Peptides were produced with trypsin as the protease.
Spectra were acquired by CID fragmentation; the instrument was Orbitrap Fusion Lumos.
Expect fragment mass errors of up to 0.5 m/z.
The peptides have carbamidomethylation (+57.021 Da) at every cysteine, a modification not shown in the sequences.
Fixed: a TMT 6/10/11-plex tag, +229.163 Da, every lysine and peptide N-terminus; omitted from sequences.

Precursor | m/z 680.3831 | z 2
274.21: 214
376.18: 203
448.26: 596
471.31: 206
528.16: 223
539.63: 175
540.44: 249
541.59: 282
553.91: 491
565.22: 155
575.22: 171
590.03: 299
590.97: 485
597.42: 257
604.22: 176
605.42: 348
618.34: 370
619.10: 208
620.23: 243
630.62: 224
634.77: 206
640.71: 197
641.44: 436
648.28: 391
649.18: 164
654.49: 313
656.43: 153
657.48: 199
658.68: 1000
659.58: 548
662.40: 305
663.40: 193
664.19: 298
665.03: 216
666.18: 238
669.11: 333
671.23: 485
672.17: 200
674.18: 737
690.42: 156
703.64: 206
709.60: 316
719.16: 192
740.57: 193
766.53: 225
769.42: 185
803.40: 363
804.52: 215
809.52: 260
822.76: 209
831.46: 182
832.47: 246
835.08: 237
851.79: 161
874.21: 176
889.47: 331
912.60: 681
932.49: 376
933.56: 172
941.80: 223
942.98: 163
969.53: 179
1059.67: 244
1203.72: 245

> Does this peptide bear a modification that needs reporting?
No, none.

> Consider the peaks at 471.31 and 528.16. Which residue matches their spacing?
Spacing 56.85 -> glycine (G), residue mass 57.02.

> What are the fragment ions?
y3	448.26
b3	471.31
b4	528.16
y5	620.23
b5	641.44
prec-H2O^2+	671.23
b6	740.57
y7	832.47
y8	889.47
b8	912.60
y10	1059.67

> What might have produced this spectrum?
AAVGLVGDLCR
Certainty: secure

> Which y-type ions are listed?
y3, y5, y7, y8 and y10.

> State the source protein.
Importin subunit beta-1 (Kpnb1, P52296), residues 668 to 678.